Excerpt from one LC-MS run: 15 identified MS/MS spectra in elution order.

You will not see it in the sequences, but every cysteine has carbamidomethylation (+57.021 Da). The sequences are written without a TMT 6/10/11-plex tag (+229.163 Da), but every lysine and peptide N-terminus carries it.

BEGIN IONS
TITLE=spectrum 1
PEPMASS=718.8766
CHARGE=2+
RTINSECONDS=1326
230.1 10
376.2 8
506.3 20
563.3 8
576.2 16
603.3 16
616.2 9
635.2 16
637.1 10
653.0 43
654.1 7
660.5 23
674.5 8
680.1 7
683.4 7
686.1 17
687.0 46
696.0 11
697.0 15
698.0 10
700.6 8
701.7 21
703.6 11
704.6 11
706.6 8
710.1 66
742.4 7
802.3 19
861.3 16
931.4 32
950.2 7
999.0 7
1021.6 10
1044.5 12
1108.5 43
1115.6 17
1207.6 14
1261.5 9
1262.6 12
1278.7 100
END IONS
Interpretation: VSCPEEIAFR - 99%
Bond coverage: 8 of 9
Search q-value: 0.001
Protein's organism: Escherichia coli
Residues whose order the peaks leave open: P4-E5
Fragment annotation: 376.2 y(3)-NH3, 506.3 y(4), 576.2 b(3), 635.2 y(5), 710.1 p-H2O^2, 802.3 b(5), 861.3 y(7), 931.4 b(6), 1021.6 y(8), 1044.5 b(7), 1108.5 y(9), 1115.6 b(8), 1262.6 b(9)

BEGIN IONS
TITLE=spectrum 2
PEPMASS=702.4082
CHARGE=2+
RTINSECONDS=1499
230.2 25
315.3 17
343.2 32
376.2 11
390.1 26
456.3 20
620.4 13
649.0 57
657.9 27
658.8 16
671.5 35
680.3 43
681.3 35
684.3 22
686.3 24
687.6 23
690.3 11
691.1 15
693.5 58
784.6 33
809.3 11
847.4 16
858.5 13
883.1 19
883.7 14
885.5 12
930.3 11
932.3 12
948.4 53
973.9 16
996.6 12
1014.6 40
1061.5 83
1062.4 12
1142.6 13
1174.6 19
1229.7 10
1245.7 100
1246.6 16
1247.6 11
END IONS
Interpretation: IITNLTEGASR - 99%
Bond coverage: 9 of 10
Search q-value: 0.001
Protein's organism: Escherichia coli
Residues whose order the peaks leave open: G8-A9
Fragment annotation: 315.3 a(1), 343.2 b(1), 390.1 y(4), 456.3 b(2), 620.4 y(6), 671.5 b(4), 693.5 p-H2O^2, 784.6 b(5), 847.4 y(8), 885.5 b(6), 948.4 y(9), 996.6 b(7)-H2O, 1014.6 b(7), 1061.5 y(10), 1062.4 y(10) 13C, 1142.6 b(9), 1229.7 b(10)

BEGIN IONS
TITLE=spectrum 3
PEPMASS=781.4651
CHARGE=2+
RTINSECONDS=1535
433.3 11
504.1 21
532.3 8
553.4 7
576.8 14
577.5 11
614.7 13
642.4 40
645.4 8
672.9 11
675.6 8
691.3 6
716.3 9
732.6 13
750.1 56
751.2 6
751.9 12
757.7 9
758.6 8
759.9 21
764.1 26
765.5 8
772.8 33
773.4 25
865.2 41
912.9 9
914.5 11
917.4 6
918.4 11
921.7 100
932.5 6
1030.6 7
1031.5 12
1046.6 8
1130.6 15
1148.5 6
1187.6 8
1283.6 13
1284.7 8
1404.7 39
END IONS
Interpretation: TWNSAQLVGK - 90%
Bond coverage: 4 of 9
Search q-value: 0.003
Protein's organism: Escherichia coli
Residues whose order the peaks leave open: T1-A5, G9-K10
Fragment annotation: 433.3 y(2), 532.3 y(3), 645.4 y(4), 772.8 p-H2O^2, 773.4 y(5), 914.5 y(7)-NH3, 917.4 b(6), 1030.6 b(7)

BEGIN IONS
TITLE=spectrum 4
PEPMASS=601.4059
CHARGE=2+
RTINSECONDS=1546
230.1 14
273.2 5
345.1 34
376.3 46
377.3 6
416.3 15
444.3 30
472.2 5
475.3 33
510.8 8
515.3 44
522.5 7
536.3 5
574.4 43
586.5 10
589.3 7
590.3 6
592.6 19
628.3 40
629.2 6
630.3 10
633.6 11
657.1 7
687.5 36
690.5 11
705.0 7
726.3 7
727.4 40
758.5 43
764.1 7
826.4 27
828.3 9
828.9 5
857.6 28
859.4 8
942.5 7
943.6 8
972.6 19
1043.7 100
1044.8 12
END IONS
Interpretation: DVAIVVK - 99%
Bond coverage: 6 of 6
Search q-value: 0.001
Protein's organism: Escherichia coli
Residues whose order the peaks leave open: none
Fragment annotation: 345.1 b(1), 376.3 y(1), 377.3 y(1) 13C, 416.3 a(2), 444.3 b(2), 475.3 y(2), 515.3 b(3), 574.4 y(3), 592.6 p-H2O^2, 628.3 b(4), 629.2 b(4) 13C, 687.5 y(4), 727.4 b(5), 758.5 y(5), 826.4 b(6), 857.6 y(6)

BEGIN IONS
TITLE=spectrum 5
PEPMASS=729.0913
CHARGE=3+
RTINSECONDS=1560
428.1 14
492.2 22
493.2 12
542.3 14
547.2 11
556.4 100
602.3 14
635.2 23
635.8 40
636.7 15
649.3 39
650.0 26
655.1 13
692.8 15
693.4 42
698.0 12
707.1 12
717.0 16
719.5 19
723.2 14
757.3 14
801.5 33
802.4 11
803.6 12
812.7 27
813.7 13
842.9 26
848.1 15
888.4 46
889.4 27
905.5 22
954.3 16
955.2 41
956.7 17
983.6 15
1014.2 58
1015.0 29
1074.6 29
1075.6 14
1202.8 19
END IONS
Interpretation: KAPVEQWSAGATGLGVR - 99%
Bond coverage: 9 of 16
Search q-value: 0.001
Protein's organism: Escherichia coli
Residues whose order the peaks leave open: K1-V4, A9-G10, G13-G15, V16-R17
Fragment annotation: 428.1 b(4)^2, 556.4 b(6)^2, 602.3 y(6), 649.3 b(7)^2, 692.8 b(8)^2, 719.5 b(9)-H2O^2, 723.2 p-H2O^3, 757.3 b(10)^2, 801.5 y(9), 802.4 y(9) 13C, 842.9 b(12)^2, 888.4 y(10), 889.4 y(10) 13C, 956.7 b(15)^2, 983.6 b(5), 1074.6 y(11), 1075.6 y(11) 13C, 1202.8 y(12)

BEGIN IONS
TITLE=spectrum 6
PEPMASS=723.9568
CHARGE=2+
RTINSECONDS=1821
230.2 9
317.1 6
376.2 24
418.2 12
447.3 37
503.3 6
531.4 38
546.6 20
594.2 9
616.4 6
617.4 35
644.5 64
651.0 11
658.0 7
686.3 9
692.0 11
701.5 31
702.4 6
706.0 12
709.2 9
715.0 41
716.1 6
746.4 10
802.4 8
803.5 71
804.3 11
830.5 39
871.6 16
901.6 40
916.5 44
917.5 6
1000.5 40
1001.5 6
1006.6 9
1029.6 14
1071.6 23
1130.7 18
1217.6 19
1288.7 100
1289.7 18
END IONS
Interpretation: STLLGEAVAK - 99%
Bond coverage: 9 of 9
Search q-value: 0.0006
Protein's organism: Escherichia coli
Residues whose order the peaks leave open: none
Fragment annotation: 317.1 b(1), 376.2 y(1), 418.2 b(2), 447.3 y(2), 503.3 a(3), 531.4 b(3), 546.6 y(3), 616.4 a(4), 617.4 y(4), 644.5 b(4), 701.5 b(5), 702.4 b(5) 13C, 715.0 p-H2O^2, 746.4 y(5), 802.4 a(6), 803.5 y(6), 804.3 y(6) 13C, 830.5 b(6), 901.6 b(7), 916.5 y(7), 917.5 y(7) 13C, 1000.5 b(8), 1001.5 b(8) 13C, 1029.6 y(8), 1071.6 b(9), 1130.7 y(9)

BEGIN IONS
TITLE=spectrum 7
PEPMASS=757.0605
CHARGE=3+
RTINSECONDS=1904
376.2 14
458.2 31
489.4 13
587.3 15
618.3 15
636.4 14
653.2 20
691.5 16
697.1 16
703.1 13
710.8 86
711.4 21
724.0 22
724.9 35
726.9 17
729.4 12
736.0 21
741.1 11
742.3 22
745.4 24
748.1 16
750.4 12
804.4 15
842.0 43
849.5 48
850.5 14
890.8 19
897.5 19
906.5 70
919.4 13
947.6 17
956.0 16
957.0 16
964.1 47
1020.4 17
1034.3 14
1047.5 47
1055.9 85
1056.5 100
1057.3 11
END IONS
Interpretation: LDEGCTERDDVNFLK - 99%
Bond coverage: 10 of 14
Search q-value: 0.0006
Protein's organism: Escherichia coli
Residues whose order the peaks leave open: G4-E7, R8-D9
Fragment annotation: 376.2 y(1), 458.2 b(2), 489.4 y(2) or y(10)^3, 587.3 b(3), 618.3 y(8)^2 or y(3)-H2O, 636.4 y(3), 653.2 b(9)^2, 710.8 b(10)^2, 750.4 y(4), 804.4 b(5) or y(11)-H2O^2, 842.0 y(12)^2, 849.5 y(5), 850.5 y(5) 13C, 890.8 b(13)^2, 897.5 y(13)-H2O^2, 906.5 y(13)^2, 947.6 b(14)^2, 964.1 y(14)^2, 1034.3 b(7)

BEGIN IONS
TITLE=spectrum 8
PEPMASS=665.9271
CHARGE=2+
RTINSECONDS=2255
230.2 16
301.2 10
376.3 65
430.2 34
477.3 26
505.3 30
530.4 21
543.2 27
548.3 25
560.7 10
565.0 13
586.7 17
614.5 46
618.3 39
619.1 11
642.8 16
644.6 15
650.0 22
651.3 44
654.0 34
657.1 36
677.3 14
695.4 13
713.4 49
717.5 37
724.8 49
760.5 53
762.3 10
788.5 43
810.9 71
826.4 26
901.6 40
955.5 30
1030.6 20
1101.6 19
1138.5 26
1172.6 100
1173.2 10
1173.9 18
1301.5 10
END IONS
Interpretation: AELAVLEK - 99%
Bond coverage: 7 of 7
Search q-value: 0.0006
Protein's organism: Escherichia coli
Residues whose order the peaks leave open: none
Fragment annotation: 301.2 b(1), 376.3 y(1), 430.2 b(2), 505.3 y(2), 543.2 b(3), 614.5 b(4), 618.3 y(3), 657.1 p-H2O^2, 695.4 b(5)-H2O, 713.4 b(5), 717.5 y(4), 788.5 y(5), 826.4 b(6), 901.6 y(6), 955.5 b(7), 1030.6 y(7)

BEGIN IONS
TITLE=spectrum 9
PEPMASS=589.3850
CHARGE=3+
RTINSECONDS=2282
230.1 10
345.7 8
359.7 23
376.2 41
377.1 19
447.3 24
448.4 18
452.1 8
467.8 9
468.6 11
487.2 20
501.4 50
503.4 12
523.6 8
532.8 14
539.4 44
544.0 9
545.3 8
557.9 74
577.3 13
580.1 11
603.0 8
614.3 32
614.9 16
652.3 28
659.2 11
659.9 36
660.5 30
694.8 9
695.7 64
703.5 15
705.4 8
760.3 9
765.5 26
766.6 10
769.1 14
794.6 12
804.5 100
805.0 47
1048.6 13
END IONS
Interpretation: MKPSVILYK - 99%
Bond coverage: 7 of 8
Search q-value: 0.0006
Protein's organism: Escherichia coli
Residues whose order the peaks leave open: P3-S4
Fragment annotation: 359.7 b(2)^2, 376.2 y(1), 452.1 b(4)^2, 501.4 b(5)^2, 539.4 y(2), 557.9 b(6)^2, 614.3 b(7)^2, 652.3 y(3), 695.7 b(8)^2, 703.5 y(8)^2, 765.5 y(4), 766.6 y(4) 13C, 1048.6 y(7)

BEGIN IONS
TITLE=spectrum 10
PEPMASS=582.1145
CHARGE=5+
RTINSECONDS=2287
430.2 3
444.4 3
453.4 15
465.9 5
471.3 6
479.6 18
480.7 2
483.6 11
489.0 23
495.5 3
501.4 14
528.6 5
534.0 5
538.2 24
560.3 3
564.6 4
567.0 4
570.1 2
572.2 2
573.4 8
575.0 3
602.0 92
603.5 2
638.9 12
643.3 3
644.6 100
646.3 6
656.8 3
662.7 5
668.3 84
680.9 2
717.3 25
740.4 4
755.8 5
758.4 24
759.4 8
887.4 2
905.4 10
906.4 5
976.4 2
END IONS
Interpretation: LGADGDFAQGYVIAHEVGHHVQK - 90%
Bond coverage: 7 of 22
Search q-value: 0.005
Protein's organism: Escherichia coli
Residues whose order the peaks leave open: L1-A3, D4-G5, G10-H20, V21-K23
Fragment annotation: 453.4 b(7)^2 or b(3)-H2O, 471.3 b(3), 489.0 b(8)^2, 602.0 y(14)^3, 603.5 y(3), 643.3 b(5), 644.6 y(15)^3, 668.3 y(16)^3, 717.3 y(17)^3 or b(19)-H2O^3, 758.4 b(6), 759.4 b(6) 13C, 905.4 b(7), 906.4 b(7) 13C, 976.4 b(8)

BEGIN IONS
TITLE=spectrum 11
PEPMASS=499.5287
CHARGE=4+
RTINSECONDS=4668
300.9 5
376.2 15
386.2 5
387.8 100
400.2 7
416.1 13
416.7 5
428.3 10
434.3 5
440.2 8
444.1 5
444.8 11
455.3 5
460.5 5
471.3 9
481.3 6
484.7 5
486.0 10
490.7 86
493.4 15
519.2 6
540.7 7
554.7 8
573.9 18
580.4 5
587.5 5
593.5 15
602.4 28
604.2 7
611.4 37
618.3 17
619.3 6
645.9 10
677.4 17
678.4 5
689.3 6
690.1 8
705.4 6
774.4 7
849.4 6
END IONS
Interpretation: MASVSSGMQLPPGFK - 99%
Bond coverage: 10 of 14
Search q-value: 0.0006
Protein's organism: Escherichia coli
Residues whose order the peaks leave open: M1-S3, S6-G7, G13-F14
Fragment annotation: 376.2 y(1), 387.8 y(5)^2, 416.1 b(7)-H2O^2, 490.7 b(8)^2, 519.2 b(3), 554.7 b(9)^2, 573.9 y(8)^2, 580.4 y(3), 602.4 y(9)^2 or b(10)-H2O^2, 611.4 b(10)^2, 618.3 b(4), 619.3 b(4) 13C, 645.9 y(10)^2, 677.4 y(4), 678.4 y(4) 13C, 689.3 y(11)^2, 705.4 b(5), 849.4 b(7)

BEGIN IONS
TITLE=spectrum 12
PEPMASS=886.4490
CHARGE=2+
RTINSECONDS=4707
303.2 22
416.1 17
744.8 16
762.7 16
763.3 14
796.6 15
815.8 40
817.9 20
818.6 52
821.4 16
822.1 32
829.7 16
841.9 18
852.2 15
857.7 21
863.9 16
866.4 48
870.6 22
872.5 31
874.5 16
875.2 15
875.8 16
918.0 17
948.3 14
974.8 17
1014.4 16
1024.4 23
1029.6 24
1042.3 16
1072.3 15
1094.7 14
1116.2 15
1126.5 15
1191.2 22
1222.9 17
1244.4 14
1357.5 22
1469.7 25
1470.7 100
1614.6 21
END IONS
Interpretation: ADLWLAEYYDQR - 90%
Bond coverage: 2 of 11
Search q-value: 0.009
Protein's organism: Escherichia coli
Residues whose order the peaks leave open: A1-D2, L3-D10, Q11-R12
Fragment annotation: 303.2 y(2), 416.1 b(2), 1469.7 b(10)

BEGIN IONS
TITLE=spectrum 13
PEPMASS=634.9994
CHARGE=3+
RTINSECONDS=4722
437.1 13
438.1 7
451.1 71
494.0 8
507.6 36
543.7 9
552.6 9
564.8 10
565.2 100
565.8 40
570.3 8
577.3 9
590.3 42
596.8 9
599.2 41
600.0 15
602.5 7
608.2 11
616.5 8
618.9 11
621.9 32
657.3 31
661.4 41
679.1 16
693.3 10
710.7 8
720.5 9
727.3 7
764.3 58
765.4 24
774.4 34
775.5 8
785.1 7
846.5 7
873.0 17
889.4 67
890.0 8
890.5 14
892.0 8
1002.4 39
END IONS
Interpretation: YNWAHLDIAGTAWR - 99%
Bond coverage: 7 of 13
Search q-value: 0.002
Protein's organism: Escherichia coli
Residues whose order the peaks leave open: Y1-W3, G10-R14
Fragment annotation: 451.1 b(5)^2, 565.2 b(7)^2, 570.3 y(10)^2, 590.3 y(5), 596.8 y(11)-H2O^2, 621.9 b(8)^2, 657.3 b(9)^2, 661.4 y(6), 693.3 b(3), 727.3 b(11)-H2O^2, 764.3 b(4), 765.4 b(4) 13C, 774.4 y(7), 775.5 y(7) 13C, 889.4 y(8), 1002.4 y(9)

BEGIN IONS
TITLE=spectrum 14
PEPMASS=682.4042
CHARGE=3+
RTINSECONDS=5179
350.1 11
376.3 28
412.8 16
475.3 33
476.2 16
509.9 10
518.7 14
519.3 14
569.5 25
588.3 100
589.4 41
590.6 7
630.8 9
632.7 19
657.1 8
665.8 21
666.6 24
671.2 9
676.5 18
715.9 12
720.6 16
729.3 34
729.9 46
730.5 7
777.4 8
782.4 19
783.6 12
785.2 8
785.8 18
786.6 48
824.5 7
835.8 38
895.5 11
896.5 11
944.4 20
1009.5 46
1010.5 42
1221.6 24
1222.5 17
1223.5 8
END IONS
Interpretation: YIFELNPDHVLVK - 99%
Bond coverage: 7 of 12
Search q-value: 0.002
Protein's organism: Escherichia coli
Residues whose order the peaks leave open: Y1-E4, P7-D8, H9-V10
Fragment annotation: 376.3 y(1), 412.8 y(5)^2, 475.3 y(2), 509.9 y(7)-H2O^2, 519.3 y(7)^2, 588.3 y(3), 589.4 y(3) 13C, 632.7 y(9)^2, 676.5 p-H2O^3, 729.3 b(10)^2, 777.4 b(11)-NH3^2 or b(11)-H2O^2, 782.4 b(4), 783.6 b(4) 13C, 785.8 b(11)^2, 824.5 y(5), 835.8 b(12)^2, 895.5 b(5), 1009.5 b(6), 1221.6 b(8), 1222.5 b(8) 13C

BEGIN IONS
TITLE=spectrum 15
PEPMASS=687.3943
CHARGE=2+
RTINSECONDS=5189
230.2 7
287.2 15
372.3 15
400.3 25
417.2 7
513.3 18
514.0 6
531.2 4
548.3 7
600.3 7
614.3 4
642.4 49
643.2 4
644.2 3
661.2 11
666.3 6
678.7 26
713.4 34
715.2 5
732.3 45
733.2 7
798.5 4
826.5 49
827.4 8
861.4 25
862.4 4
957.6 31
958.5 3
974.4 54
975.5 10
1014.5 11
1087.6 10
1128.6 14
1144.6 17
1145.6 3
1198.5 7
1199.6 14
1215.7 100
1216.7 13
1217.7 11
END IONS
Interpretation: GILEALMGNAR - 99%
Bond coverage: 10 of 10
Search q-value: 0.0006
Protein's organism: Escherichia coli
Residues whose order the peaks leave open: none
Fragment annotation: 287.2 b(1), 372.3 a(2), 400.3 b(2), 417.2 y(4), 513.3 b(3), 531.2 y(5)-NH3, 548.3 y(5), 614.3 a(4), 642.4 b(4), 643.2 b(4) 13C, 661.2 y(6), 678.7 p-H2O^2, 713.4 b(5), 732.3 y(7), 733.2 y(7) 13C, 798.5 a(6), 826.5 b(6), 827.4 b(6) 13C, 861.4 y(8), 862.4 y(8) 13C, 957.6 b(7), 958.5 b(7) 13C, 974.4 y(9), 975.5 y(9) 13C, 1014.5 b(8), 1087.6 y(10), 1128.6 b(9), 1199.6 b(10)

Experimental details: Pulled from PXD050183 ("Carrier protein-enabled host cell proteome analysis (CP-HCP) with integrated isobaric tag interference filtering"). The specimen is from Escherichia coli. Conditions of this sample: strain: DH5-alpha; material: cell lysate digest; medium: LB broth. Proteolytic enzyme: trypsin. Fragment spectra were generated by CID and measured on Orbitrap Fusion. Low-resolution MS/MS; allow 0.5 m/z on fragment masses.